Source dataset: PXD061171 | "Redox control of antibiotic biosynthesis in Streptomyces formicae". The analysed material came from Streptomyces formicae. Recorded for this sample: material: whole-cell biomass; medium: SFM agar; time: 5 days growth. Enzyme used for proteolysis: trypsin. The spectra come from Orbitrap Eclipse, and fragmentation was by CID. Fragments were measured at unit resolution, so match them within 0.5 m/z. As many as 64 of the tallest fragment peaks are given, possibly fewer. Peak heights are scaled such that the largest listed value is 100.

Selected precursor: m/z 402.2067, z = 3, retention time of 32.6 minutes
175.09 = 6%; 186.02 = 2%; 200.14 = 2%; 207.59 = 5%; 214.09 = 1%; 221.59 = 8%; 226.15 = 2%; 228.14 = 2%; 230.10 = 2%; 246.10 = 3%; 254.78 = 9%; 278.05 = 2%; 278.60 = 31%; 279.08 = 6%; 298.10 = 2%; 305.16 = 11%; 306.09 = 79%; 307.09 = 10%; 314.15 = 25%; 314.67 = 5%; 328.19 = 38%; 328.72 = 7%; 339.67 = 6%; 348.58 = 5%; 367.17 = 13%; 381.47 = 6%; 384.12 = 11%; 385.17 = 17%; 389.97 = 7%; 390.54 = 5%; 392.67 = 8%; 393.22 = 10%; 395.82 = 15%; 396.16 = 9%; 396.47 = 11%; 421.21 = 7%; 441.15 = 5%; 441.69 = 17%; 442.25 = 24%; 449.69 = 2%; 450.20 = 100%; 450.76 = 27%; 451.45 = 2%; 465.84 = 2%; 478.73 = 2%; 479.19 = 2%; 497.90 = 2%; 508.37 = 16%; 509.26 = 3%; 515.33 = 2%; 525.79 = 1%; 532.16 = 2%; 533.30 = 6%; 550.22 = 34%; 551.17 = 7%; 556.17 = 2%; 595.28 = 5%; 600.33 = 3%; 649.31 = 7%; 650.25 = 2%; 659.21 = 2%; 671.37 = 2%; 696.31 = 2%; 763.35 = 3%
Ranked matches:
* (+304.21)-HNVEDMR (secure)
Modifications: a TMTpro tag on the N-terminus; Precursor mass error: -0.7 ppm; Intensity explained: 58%; Bonds covered: 6 of 6
Annotated peaks: y(1) at 175.09; y(2) at 306.09; y(3) at 421.21; y(4) at 550.22; y(5) at 649.31; y(6) at 763.35; b(1) at 442.25; b(1)^2 at 221.59; b(2) at 556.17; b(2)^2 at 278.60; b(3)^2 at 328.19; b(4)^2 at 393.22; b(5)^2 at 450.20; b(5)-NH3^2 or b(5)-H2O^2 at 441.69; p-H2O^3 at 396.47; y(4) M+1 at 551.17; y(5) M+1 at 650.25